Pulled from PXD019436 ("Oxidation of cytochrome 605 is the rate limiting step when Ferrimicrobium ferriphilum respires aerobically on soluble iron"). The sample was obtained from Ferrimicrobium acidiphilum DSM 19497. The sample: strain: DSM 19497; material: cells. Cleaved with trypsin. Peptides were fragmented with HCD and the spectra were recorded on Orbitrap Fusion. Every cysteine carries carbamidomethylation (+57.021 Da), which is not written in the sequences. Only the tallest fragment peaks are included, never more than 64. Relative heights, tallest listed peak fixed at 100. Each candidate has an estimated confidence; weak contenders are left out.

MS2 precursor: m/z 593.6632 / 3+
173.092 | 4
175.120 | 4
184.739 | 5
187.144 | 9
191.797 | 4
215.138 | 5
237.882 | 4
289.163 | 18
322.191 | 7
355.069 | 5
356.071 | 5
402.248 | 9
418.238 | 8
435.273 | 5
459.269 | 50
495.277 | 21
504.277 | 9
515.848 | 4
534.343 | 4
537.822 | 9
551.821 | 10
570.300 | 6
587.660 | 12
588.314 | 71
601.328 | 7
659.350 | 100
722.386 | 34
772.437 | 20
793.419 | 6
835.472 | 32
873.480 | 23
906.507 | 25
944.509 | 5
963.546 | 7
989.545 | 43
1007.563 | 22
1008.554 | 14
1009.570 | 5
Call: LAHLATDIATLAEGLGGR [firm, 99%]
Mods: none | Bond coverage: 12 of 17 | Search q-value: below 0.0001 | Stretches of unproven order: L1-H3, A5-D7
Interpreted peaks: {"659.350": "y7+", "588.314": "y6+", "459.269": "y5+", "989.545": "b10-H2O+", "722.386": "b7+", "835.472": "b8+", "906.507": "b9+", "873.480": "y9+", "1007.563": "b10+", "495.277": "b10-H2O++", "772.437": "y8+", "289.163": "y3+", "587.660": "prec-H2O+++", "551.821": "b11-H2O++", "402.248": "y4+", "504.277": "b10++", "187.144": "internal-TL-CO", "418.238": "b8++", "322.191": "b3+", "570.300": "y6-H2O+", "215.138": "internal-TL", "435.273": "b4+", "175.120": "y1+", "173.092": "internal-AT"}